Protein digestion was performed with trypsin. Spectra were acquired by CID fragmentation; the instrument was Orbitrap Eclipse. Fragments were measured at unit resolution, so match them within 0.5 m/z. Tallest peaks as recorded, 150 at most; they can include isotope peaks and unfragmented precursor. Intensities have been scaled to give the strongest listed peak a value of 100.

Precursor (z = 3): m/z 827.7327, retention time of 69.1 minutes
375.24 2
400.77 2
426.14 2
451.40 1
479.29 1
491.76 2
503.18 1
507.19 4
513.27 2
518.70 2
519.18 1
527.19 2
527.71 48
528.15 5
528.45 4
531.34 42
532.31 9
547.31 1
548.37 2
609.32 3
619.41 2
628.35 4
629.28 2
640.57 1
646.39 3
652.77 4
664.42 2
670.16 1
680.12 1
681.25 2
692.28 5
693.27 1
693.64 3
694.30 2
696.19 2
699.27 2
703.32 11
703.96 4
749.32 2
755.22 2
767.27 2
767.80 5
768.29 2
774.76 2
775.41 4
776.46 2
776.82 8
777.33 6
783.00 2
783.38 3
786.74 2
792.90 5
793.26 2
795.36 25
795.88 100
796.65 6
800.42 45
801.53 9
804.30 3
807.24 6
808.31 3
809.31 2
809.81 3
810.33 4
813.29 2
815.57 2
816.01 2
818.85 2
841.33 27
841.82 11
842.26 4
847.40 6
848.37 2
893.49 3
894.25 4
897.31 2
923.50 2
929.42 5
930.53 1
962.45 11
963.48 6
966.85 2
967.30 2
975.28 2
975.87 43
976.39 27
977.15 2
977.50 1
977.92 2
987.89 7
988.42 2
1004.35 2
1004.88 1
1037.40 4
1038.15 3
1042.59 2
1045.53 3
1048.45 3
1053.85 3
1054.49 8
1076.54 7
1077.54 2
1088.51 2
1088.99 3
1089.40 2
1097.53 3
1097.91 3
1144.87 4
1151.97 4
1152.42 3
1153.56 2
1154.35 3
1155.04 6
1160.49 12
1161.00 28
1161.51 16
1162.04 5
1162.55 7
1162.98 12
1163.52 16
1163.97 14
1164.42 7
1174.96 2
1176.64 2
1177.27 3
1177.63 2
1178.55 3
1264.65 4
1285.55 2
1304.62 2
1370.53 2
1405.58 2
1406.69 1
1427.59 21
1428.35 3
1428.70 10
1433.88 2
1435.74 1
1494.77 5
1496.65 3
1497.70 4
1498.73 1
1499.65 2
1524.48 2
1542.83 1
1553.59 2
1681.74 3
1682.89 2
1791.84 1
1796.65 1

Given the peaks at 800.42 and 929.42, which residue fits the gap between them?
That is a gap of 129.00, so it matches glutamate (E) (residue mass 129.04).

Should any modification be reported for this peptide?
Yes. Mods: a TMTpro tag on the N-terminus.

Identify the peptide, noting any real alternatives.
* [TMTpro]-SDREFDYSTFEPGDGVSIR (99%)

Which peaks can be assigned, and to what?
mz,ion
507.19,b2
527.71,b6^2
531.34,y5
532.31,y5 iso1
609.32,b7^2
628.35,y6-18
646.39,y6
703.32,y7
775.41,b4-17
776.46,b4-17 iso1
776.82,b10^2
783.38,y8-17
800.42,y8
801.53,y8 iso1
841.33,b11^2
929.42,y9
930.53,y9 iso1
975.87,b14^2
1054.49,b6
1076.54,y10
1077.54,y10 iso1
1097.53,b17^2
1160.49,y11-17
1177.63,y11
1264.65,y12
1304.62,b8
1427.59,y13
1681.74,b11
1682.89,b11 iso1

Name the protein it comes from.
Carrier domain-containing protein (KY5_0295c, A0A291Q1B4), residues 57 to 75.